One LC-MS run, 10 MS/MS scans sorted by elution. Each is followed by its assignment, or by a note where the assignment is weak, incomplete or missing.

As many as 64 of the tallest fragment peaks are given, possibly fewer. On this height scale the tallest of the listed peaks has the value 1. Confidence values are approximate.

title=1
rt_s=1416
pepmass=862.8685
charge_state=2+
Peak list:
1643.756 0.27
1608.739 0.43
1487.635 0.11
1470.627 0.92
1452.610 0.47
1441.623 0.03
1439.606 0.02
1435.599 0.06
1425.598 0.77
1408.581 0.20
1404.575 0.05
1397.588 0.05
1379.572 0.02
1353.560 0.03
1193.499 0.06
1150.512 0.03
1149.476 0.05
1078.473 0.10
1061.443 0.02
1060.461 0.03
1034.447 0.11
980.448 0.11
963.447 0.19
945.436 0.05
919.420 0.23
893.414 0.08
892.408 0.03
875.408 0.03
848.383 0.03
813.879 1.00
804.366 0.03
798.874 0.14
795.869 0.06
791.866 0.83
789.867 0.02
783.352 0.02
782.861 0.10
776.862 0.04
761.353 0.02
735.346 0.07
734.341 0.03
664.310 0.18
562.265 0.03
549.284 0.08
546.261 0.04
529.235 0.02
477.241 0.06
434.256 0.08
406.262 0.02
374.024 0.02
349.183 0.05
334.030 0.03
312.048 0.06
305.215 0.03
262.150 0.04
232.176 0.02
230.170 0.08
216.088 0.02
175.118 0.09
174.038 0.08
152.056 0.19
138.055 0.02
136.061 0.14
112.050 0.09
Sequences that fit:
1) (tmtpro)-EDDASASTS(ph)QSSR [95%]
Elemental formula: C57[13C]7H107N18[15N]2O33P
Precursor mass error: +0.1 ppm
Intensity explained: 29%
Fragment annotation:
175.118: y1+
262.150: y2+
305.215: whole tag
349.183: y3+
406.262: a1+
434.256: b1+
477.241: y4+
546.261: y5-H3PO4+
549.284: b2+
664.310: b3+
734.341: y7-H3PO4+
735.346: b4+
804.366: b5-H2O+
813.879: prec-H3PO4++
875.408: b6-H2O+
892.408: y9-H3PO4+
893.414: b6+
963.447: y10-H3PO4+
980.448: b7+
1078.473: y11-H3PO4+
1150.512: b9-H3PO4+
1193.499: y12-H3PO4+

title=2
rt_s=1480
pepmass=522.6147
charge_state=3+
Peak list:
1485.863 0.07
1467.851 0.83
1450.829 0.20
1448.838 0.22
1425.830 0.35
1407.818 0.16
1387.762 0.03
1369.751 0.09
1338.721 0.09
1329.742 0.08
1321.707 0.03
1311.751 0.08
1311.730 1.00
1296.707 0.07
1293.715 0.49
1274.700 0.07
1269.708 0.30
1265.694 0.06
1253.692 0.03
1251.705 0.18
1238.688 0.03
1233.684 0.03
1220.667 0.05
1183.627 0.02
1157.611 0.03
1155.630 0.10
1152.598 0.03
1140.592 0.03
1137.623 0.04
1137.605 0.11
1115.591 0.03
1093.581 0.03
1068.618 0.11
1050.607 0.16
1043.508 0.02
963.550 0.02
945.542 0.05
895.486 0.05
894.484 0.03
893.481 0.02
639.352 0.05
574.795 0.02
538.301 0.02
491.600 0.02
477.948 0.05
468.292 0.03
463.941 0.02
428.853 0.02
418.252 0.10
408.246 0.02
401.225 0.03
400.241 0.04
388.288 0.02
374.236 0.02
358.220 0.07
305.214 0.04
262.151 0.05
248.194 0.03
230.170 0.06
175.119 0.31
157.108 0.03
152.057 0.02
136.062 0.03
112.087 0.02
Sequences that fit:
1) (tmtpro)-S(ph)K(tmtpro)EDSRR [90%]
Elemental formula: C49[13C]14H111N16[15N]4O23P
Precursor mass error: +0.2 ppm
Intensity explained: 13%
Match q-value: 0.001
Fragment annotation:
112.087: R-NH3 immonium
157.108: y1-H2O+
175.119: y1+
305.214: whole tag
400.241: y3-H2O+
401.225: y3-NH3+
418.252: y3+
468.292: b3-H3PO4++
574.795: b4++
1050.607: b4-H3PO4+
1137.623: b5-H3PO4+

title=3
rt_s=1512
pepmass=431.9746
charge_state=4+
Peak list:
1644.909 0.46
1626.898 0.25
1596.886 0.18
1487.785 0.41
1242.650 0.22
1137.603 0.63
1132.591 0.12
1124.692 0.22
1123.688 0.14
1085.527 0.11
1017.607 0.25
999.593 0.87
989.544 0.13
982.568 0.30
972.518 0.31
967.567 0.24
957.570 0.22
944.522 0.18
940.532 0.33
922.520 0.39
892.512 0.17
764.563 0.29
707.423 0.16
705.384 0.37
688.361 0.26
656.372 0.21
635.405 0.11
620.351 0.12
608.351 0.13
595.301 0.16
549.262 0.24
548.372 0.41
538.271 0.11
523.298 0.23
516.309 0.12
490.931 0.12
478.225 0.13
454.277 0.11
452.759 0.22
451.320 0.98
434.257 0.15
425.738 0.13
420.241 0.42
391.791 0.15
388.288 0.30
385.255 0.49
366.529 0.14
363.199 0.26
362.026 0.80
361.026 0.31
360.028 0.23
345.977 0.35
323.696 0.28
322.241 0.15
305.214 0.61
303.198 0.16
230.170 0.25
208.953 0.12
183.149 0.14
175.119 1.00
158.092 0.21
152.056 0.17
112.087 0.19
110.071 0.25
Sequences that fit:
1) (tmtpro)-ERDQRPSS(ph)PIR [90%]
2) (tmtpro)-ERDQRPS(ph)SPIR [10%]
Localization is not certain.
Elemental formula: C62[13C]7H119N22[15N]2O25P
Precursor mass error: +0.1 ppm
Intensity explained: 25%
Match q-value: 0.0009
Fragment annotation for the first candidate:
112.087: R-NH3 immonium
158.092: y1-NH3+
175.119: y1+
305.214: whole tag
385.255: y3+
434.257: b1+
454.277: y4-H3PO4+
688.361: b3-NH3+
705.384: b3+
922.520: y8-H3PO4+
972.518: b5-NH3+
989.544: b5+
1242.650: b8-H3PO4+

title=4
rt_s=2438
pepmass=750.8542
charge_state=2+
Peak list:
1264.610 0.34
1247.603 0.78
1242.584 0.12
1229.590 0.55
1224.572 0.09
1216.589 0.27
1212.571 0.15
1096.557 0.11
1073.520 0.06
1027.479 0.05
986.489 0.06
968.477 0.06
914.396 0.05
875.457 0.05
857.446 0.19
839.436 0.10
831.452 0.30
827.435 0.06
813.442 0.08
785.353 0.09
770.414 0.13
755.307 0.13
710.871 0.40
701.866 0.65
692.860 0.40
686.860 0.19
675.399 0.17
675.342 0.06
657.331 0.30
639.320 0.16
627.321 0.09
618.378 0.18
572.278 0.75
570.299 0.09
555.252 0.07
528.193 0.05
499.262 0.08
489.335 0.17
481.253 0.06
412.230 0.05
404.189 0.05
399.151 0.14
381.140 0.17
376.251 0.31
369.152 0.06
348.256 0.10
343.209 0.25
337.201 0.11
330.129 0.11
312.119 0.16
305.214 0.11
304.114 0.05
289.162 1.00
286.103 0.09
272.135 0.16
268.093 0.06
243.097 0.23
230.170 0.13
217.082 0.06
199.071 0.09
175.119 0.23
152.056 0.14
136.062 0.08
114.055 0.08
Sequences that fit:
1) (tmtpro)-AIEGSS(ph)PADNR [85%]
2) (tmtpro)-AIEGS(ph)SPADNR [15%]
Localization is not certain.
Elemental formula: C52[13C]7H99N16[15N]2O25P
Precursor mass error: -0.2 ppm
Intensity explained: 38%
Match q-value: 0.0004
Fragment annotation for the first candidate:
175.119: y1+
272.135: y2-NH3+
289.162: y2+
305.214: whole tag
348.256: a1+
376.251: b1+
404.189: y3+
489.335: b2+
555.252: y5-NH3+
572.278: y5+
618.378: b3+
675.399: b4+
701.866: prec-H3PO4++
785.353: y8-H3PO4+
831.452: b6-H3PO4+
914.396: y9-H3PO4+
1027.479: y10-H3PO4+

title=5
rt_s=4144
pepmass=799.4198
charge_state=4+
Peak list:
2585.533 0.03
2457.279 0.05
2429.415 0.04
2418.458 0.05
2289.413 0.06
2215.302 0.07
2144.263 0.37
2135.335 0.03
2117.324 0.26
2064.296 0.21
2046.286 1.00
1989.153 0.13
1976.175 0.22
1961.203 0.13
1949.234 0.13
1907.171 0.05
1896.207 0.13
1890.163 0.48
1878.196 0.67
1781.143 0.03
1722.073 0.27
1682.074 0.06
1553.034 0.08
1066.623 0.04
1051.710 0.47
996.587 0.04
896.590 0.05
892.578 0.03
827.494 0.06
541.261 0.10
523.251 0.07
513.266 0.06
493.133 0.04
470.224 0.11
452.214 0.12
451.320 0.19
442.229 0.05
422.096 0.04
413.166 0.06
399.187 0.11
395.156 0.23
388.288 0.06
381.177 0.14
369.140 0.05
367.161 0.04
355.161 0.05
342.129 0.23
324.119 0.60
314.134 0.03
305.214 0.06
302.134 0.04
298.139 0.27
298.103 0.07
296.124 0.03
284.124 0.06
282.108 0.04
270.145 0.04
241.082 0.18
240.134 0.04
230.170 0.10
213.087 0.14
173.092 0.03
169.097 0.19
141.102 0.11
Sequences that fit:
1) (ac)-S(ph)ETAPAETAAPAPVEK(tmtpro)S(ph)PAK(tmtpro)K(tmtpro) [95%]
Elemental formula: C116[13C]21H229N27[15N]6O48P2
Precursor mass error: +0.2 ppm
Intensity explained: 60%
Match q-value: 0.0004
Fragment annotation:
141.102: AP-CO internal
169.097: AP internal
173.092: TA internal
240.134: APA internal
241.082: b2-H3PO4+
270.145: TAP internal
284.124: ETA-H2O internal
298.139: PAE internal
302.134: ETA internal
305.214: whole tag
342.129: b3-H3PO4+
399.187: ETAP internal
413.166: b4-H3PO4+
422.096: b3-H2O+
451.320: y1+
470.224: PAETA internal
493.133: b4-H2O+
541.261: PAETAA internal
1051.710: y4+
1553.034: y6-H3PO4+
1682.074: y7-H3PO4+
1781.143: y8-H3PO4+
1878.196: y9-H3PO4+
1949.234: y10-H3PO4+
1976.175: y9+
2046.286: y11-H3PO4+
2117.324: y12-H3PO4+
2144.263: y11+
2215.302: y12+
2289.413: y14-H3PO4+
2418.458: y15-H3PO4+

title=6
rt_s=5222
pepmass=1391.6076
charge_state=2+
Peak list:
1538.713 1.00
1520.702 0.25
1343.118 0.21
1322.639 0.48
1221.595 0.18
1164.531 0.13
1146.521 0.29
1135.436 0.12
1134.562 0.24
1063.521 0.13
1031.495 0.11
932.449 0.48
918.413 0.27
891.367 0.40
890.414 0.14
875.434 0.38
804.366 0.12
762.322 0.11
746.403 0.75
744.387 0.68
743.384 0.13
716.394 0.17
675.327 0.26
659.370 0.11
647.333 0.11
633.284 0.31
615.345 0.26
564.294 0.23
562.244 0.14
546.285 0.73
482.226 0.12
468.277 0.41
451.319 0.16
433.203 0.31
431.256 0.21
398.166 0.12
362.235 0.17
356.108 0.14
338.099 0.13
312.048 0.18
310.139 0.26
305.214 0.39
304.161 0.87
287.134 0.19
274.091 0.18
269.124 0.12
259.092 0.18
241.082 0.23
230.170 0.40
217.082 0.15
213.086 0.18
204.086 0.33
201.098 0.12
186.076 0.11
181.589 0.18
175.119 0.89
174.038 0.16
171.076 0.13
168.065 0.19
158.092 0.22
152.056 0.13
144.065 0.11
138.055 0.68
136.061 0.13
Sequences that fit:
1) (tmtpro)-GS(ph)DEENLDSETSASTESLLEER [99%]
Elemental formula: C102[13C]7H178N27[15N]2O53P
Precursor mass error: -1.1 ppm
Intensity explained: 50%
Fragment annotation:
158.092: y1-NH3+
175.119: y1+
217.082: SE internal
241.082: EE-H2O internal
259.092: EE internal
287.134: y2-NH3+
304.161: y2+
305.214: whole tag
362.235: b1+
431.256: b2-H3PO4+
433.203: y3+
546.285: y4+
659.370: y5+
675.327: b4-H3PO4+
746.403: y6+
804.366: b5-H3PO4+
918.413: b6-H3PO4+
1031.495: b7-H3PO4+
1063.521: y9+
1134.562: y10+
1146.521: b8-H3PO4+
1221.595: y11+
1322.639: y12+
1520.702: y14-H2O+
1538.713: y14+

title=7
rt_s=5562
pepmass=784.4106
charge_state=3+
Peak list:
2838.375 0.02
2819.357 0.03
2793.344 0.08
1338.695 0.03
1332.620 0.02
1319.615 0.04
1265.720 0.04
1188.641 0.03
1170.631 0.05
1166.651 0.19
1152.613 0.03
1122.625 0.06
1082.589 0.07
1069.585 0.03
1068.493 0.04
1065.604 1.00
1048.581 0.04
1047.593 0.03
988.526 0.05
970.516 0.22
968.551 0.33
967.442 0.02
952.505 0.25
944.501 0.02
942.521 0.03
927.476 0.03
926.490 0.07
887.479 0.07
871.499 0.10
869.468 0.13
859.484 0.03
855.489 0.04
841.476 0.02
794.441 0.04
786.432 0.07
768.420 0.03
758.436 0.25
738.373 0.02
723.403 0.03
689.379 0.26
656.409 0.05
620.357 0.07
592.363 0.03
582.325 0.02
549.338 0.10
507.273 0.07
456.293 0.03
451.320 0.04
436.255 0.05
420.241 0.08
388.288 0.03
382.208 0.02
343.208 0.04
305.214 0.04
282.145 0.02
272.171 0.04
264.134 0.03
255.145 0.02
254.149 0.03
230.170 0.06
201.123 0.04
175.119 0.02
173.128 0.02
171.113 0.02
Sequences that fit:
1) (tmtpro)-DSIS(ph)PTTVTPPSQSLLAPR [99%]
Elemental formula: C93[13C]7H169N24[15N]2O36P
Precursor mass error: -0.3 ppm
Intensity explained: 59%
Fragment annotation:
173.128: SI-CO internal
175.119: y1+
201.123: SI internal
255.145: y2-NH3+
264.134: PPS-H2O internal
272.171: y2+
282.145: PPS internal
305.214: whole tag
343.208: y3+
420.241: b1+
436.255: y8++
456.293: y4+
507.273: b2+
592.363: a3+
620.357: b3+
656.409: y6+
689.379: b4-H3PO4+
786.432: b5-H3PO4+
871.499: y8+
887.479: b6-H3PO4+
967.442: b6-H2O+
968.551: y9+
988.526: b7-H3PO4+
1047.593: y10-H2O+
1048.581: y10-NH3+
1065.604: y10+
1068.493: b7-H2O+
1166.651: y11+
1188.641: b9-H3PO4+
1265.720: y12+

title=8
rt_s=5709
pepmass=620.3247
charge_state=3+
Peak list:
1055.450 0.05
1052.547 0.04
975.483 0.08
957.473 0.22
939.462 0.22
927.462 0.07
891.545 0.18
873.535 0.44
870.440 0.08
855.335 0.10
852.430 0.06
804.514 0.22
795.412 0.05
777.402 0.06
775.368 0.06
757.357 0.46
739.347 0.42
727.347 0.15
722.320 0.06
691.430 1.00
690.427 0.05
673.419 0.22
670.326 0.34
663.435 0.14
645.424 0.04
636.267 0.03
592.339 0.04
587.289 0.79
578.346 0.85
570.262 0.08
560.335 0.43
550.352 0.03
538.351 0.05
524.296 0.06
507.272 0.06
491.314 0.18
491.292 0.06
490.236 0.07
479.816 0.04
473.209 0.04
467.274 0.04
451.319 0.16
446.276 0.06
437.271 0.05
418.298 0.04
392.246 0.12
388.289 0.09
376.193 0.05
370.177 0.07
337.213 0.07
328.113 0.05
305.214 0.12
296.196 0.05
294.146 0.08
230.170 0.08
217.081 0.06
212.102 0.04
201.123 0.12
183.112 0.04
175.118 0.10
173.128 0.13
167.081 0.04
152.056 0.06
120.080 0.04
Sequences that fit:
1) (tmtpro)-SVSLLSLST(ph)PNSNR [95%]
Elemental formula: C69[13C]7H133N20[15N]2O29P
Precursor mass error: +0.0 ppm
Intensity explained: 72%
Fragment annotation:
173.128: SL-CO internal
175.118: y1+
183.112: SL-H2O internal
201.123: SL internal
212.102: PN internal
294.146: y5++
305.214: whole tag
376.193: y3+
392.246: b1+
473.209: y4-NH3+
490.236: y4+
491.314: b2+
550.352: a3+
560.335: b3-H2O+
570.262: y5-NH3+
578.346: b3+
587.289: y5+
663.435: a4+
670.326: y6-H3PO4+
673.419: b4-H2O+
691.430: b4+
757.357: y7-H3PO4+
804.514: b5+
855.335: y7+
870.440: y8-H3PO4+
873.535: b6-H2O+
891.545: b6+
957.473: y9-H3PO4+
1055.450: y9+

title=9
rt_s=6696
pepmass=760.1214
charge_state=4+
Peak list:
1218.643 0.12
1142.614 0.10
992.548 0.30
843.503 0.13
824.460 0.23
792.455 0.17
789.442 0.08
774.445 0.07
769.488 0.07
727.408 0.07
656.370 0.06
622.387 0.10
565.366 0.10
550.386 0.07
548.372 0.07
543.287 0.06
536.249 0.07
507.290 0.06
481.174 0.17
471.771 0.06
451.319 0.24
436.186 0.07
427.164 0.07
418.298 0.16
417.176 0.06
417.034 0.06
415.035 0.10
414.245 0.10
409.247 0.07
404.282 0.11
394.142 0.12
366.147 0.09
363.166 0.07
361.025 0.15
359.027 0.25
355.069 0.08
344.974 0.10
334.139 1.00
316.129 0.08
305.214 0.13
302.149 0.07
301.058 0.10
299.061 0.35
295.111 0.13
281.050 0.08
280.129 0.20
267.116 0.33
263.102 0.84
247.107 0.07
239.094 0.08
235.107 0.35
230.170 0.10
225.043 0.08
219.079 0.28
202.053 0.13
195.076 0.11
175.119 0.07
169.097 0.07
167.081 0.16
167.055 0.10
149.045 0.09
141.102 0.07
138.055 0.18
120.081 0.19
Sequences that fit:
1) (tmtpro)-LFGTS(ph)PAAEVTPS(ph)PPEPAPALEAPAR [35%]
2) (tmtpro)-LFGTS(ph)PAAEVT(ph)PSPPEPAPALEAPAR [30%]
3) (tmtpro)-LFGT(ph)SPAAEVTPS(ph)PPEPAPALEAPAR [10%]
4) (tmtpro)-LFGT(ph)SPAAEVT(ph)PSPPEPAPALEAPAR [5%]
Localization is not certain.
Fragment annotation for the first candidate:
120.081: F immonium
175.119: y1+
305.214: whole tag
414.245: y4+
418.298: b1+
543.287: y5+
565.366: b2+
622.387: b3+
656.370: y6+
727.408: y7+
792.455: b5-H3PO4+
824.460: y8+
992.548: y10+
1218.643: y12+

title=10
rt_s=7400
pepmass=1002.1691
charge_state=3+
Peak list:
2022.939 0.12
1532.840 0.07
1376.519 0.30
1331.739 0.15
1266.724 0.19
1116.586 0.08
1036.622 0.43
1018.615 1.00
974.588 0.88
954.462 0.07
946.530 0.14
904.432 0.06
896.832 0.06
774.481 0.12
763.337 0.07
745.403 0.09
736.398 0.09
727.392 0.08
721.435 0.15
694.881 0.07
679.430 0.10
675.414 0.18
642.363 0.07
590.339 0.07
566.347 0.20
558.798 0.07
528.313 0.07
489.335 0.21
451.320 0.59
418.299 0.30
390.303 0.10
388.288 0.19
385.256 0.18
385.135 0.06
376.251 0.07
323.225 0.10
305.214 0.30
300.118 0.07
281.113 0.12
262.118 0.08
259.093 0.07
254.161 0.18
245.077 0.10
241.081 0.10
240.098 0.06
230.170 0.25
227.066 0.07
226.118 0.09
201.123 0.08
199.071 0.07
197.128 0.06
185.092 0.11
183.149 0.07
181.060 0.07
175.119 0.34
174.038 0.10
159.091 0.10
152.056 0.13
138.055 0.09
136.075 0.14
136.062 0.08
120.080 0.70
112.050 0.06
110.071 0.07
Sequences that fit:
1) (tmtpro)-LAWVGDVFTTT(ph)PTDPRPLTS(ph)PLR [50%]
2) (tmtpro)-LAWVGDVFT(ph)TTPTDPRPLTS(ph)PLR [15%]
3) (tmtpro)-LAWVGDVFTT(ph)TPTDPRPLTS(ph)PLR [10%]
Localization is not certain.
Fragment annotation for the first candidate:
120.080: F immonium
159.091: W immonium
175.119: y1+
305.214: whole tag
385.256: y3+
390.303: a1+
418.299: b1+
489.335: b2+
558.798: y9++
675.414: b3+
774.481: b4+
946.530: b6+
1018.615: y9-H3PO4+
1116.586: y9+
1331.739: y12-H3PO4+

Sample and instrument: The sample under study is from Mus musculus. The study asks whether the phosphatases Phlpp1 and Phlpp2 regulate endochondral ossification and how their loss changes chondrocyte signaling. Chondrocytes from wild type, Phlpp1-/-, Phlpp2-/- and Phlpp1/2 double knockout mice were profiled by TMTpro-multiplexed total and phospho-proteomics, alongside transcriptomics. Recorded for this sample: material: chondrocytes; extract: phosphopeptide enriched (Fe-NTA); fraction: 07. Protease: trypsin. Instrument of acquisition: Orbitrap Fusion Lumos.